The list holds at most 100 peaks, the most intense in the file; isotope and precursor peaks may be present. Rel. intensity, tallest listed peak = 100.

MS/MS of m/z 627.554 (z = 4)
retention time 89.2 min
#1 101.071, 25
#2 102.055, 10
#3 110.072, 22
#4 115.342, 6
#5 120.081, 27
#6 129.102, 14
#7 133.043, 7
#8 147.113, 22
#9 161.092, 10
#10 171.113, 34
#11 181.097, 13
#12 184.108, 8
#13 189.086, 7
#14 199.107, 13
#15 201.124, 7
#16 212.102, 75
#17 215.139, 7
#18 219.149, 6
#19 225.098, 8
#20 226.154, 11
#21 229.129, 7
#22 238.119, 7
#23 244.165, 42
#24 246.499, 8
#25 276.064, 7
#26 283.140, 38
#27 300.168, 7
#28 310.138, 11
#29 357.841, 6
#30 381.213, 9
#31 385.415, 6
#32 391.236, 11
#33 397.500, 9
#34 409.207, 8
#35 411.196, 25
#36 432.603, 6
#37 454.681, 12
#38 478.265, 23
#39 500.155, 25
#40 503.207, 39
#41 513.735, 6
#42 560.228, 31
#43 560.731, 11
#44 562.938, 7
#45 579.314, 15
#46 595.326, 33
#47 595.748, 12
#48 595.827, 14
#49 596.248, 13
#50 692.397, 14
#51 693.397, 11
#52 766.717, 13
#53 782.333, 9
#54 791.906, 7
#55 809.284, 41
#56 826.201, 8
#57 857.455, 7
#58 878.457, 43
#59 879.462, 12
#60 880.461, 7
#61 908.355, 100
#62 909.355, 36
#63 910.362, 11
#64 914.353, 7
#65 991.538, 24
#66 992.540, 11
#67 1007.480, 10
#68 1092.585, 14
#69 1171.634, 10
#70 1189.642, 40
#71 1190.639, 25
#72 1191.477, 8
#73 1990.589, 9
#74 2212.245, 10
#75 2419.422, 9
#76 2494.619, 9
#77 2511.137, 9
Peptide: DC(cam)SHPPDVPNAQPTLGELTSFPK
Confidence: 0.99
Mods: carbamidomethylation on C2 | Formula: C109H167N29O37S | Calculated mass: 2506.1798 Da | Share of listed intensity explained: 84% | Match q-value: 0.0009 | Measured neutral mass: 2506.187 Da | Order not shown by the fragments: D1-C2, S3-H4, P5-D7, G16-E17
Peak annotations: {"101.071": "imm. Q", "102.055": "imm. E", "110.072": "imm. H", "120.081": "imm. F", "129.102": "y1-H2O", "133.043": "imm. C(cam)", "147.113": "y1", "161.092": "int(TS-CO)", "171.113": "int(LG)", "181.097": "int(PT-H2O)", "184.108": "int(PN-CO)", "189.086": "int(TS)", "199.107": "int(PT)", "212.102": "int(PN)", "215.139": "int(TL)", "225.098": "int(SH)", "226.154": "y2-H2O", "244.165": "y2", "276.064": "b2", "283.140": "int(PNA)", "310.138": "int(PPD)", "391.236": "y3", "409.207": "int(PPDV)", "411.196": "int(PNAQ)", "454.681": "b8(2+)", "478.265": "y4", "500.155": "b4", "503.207": "b9(2+)", "560.228": "b10(2+)", "560.731": "b10(2+) isotope", "579.314": "y5", "595.326": "y11(2+)", "595.748": "b11(2+)", "595.827": "y11(2+) isotope", "596.248": "b11(2+) isotope", "692.397": "y6", "693.397": "y6 isotope", "791.906": "y15-NH3(2+)", "809.284": "b7", "878.457": "y8", "879.462": "y8 isotope", "880.461": "y8 2nd isotope", "908.355": "b8", "909.355": "b8 isotope", "910.362": "b8 2nd isotope", "991.538": "y9", "992.540": "y9 isotope", "1092.585": "y10", "1171.634": "y11-H2O", "1189.642": "y11", "1190.639": "y11 isotope"}

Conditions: In terms of species, the sample is from Equus caballus. 50 µg of each product digested by modified FASP (3K MWCO filter, DTT reduction, iodoacetamide alkylation) with trypsin or GluC for 16 h, C18 ZipTip desalting; LC-MS/MS on Q Exactive. Sample conditions: material: pregnant mare serum gonadotropin product; product: company D. Enzyme: trypsin. Acquisition instrument: Q Exactive.